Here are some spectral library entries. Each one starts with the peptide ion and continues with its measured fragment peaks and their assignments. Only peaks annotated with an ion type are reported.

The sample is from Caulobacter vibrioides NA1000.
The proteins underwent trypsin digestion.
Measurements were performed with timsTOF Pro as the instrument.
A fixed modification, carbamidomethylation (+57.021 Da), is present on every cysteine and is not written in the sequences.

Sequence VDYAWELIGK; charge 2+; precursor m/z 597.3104
316.130	6	internal-WE
317.217	12	y3
373.219	10	y6^2+
378.167	21	b3
421.188	8	internal-YAW
429.212	15	internal-WEL
541.328	6	y5-H2O
542.294	7	internal-WELI
559.341	11	y5
635.282	8	b5
745.420	96	y6
764.331	8	b6
816.455	100	y7
877.400	8	b7
979.525	68	y8
1094.546	19	y9
Match confidence: 0.99

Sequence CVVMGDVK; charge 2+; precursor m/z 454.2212
189.067	4	internal-MG
229.152	4	y2-NH3
232.110	25	a2
246.179	8	y2
260.103	14	b2
344.181	3	y3-NH3
359.168	8	b3
361.205	16	y3
403.166	18	internal-VMGD
418.229	42	y4
445.215	4	precursor-H2O^2+
549.269	46	y5
648.338	100	y6
747.409	9	y7
Match confidence: 0.99

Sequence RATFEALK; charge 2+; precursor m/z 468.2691
301.201	4	a3
329.194	5	b3
476.260	17	b4
577.309	14	a5
588.279	4	b5-NH3
605.303	54	b5
607.343	2	y5
648.341	6	a6
659.316	2	b6-NH3
676.342	83	b6
761.430	30	a7
789.424	31	b7
935.530	100	precursor
Match confidence: 0.98